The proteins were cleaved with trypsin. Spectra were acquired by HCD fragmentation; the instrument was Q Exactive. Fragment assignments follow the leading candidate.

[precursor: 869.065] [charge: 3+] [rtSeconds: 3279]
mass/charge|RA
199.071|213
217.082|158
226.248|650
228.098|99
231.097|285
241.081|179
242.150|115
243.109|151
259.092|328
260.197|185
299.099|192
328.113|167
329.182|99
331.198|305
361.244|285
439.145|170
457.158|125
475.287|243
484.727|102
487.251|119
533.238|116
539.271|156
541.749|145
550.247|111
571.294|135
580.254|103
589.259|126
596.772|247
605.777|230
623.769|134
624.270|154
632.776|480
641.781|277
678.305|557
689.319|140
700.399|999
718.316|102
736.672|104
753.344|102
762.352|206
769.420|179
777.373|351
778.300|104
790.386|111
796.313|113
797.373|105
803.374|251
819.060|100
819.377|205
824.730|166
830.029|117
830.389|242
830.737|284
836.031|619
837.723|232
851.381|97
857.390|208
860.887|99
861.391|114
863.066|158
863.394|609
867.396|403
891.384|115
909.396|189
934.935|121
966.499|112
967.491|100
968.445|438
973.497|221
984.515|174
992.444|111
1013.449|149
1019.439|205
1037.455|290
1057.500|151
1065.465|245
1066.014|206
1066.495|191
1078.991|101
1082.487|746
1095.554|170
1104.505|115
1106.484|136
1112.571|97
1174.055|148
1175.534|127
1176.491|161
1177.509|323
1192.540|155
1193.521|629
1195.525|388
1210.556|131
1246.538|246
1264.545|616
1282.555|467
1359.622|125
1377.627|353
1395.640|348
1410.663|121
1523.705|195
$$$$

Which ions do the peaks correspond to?
260.197,y2
361.244,y3
475.287,y4
700.399,y6
867.396,y7
968.445,y8
484.727,y8++
1082.487,y9
541.749,y9++
1210.556,y10
605.777,y10++
1410.663,y12
1066.014,y19++
1174.055,y21++
259.092,b2
796.313,b7
909.396,b8
1037.455,b9
1195.525,b11
1282.555,b12
641.781,b12++
1395.640,b13
1523.705,b14
762.352,b14++
819.377,b15++
769.420,y7-H3PO4
984.515,y9-H3PO4
1065.465,y9-NH3
533.238,y9-NH3++
1112.571,y10-H3PO4
1192.540,y10-H2O
1193.521,y10-NH3
596.772,y10-H2O++
1057.500,y19-NH3++
241.081,b2-H2O
328.113,b3-H2O
457.158,b4-H2O
778.300,b7-H2O
891.384,b8-H2O
1019.439,b9-H2O
1106.484,b10-H2O
1177.509,b11-H2O
589.259,b11-H2O++
1264.545,b12-H2O
632.776,b12-H2O++
1377.627,b13-H2O
689.319,b13-H2O++
753.344,b14-H2O++
860.887,b16-H2O++
861.391,b16-NH3++
231.097,a2
863.066,parent-H2O+++
863.394,parent-NH3+++
199.071,int(ES-H2O)
217.082,int(ES)
242.150,int(IQ)
243.109,int(QN)
329.182,int(IQS)

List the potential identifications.
EESEPSHIQSASIQNTS(+79.97)PQNTLK 0.99

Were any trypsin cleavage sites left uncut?
It has none.

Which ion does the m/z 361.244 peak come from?
The signal at m/z 361.244 corresponds to y3, namely the last 3 residues (TLK), charge 1+.